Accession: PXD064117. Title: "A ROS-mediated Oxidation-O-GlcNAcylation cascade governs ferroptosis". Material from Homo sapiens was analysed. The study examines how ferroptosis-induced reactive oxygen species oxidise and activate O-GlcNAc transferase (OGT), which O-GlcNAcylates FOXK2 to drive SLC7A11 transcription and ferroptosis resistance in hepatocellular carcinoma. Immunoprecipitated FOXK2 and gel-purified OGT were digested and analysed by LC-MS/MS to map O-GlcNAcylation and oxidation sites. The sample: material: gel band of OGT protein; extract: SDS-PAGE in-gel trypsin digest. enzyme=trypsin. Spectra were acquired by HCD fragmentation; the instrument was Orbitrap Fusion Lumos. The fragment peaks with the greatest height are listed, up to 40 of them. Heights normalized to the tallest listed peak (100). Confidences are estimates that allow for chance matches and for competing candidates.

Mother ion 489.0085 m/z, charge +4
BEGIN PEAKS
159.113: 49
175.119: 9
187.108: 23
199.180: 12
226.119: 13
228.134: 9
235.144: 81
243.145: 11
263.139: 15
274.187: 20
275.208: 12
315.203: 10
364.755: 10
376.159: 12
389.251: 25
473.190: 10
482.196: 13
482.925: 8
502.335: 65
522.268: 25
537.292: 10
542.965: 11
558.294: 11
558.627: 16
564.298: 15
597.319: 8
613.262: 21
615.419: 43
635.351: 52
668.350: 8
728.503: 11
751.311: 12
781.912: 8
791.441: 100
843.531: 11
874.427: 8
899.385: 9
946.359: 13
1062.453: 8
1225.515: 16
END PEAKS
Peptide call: YVQM(+15.99)REEASDLLLNKK [0.99]
Molecular formula: C84H141N23O28S | Calculated mass: 1952.0037 Da | Precursor mass error: +0.6 ppm | Explained intensity: 44% | Cleavages seen: 9 of 15 | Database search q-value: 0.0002 | Protein: Unconventional myosin-Ie (MYO1E, Q12965) | Species: Homo sapiens | Neutral mass: 1952.005 Da | Stretches of unproven order: M4-S9
Peak identities:
235.144 a2
502.335 y4
615.419 y5
389.251 y3
613.262 b10²⁺
1225.515 b10
564.298 y14³⁺
263.139 b2
275.208 y2
843.531 y7
728.503 y6
243.145 int. NK
364.755 y6²⁺
228.134 int. VQ
597.319 y15³⁺
781.912 y13²⁺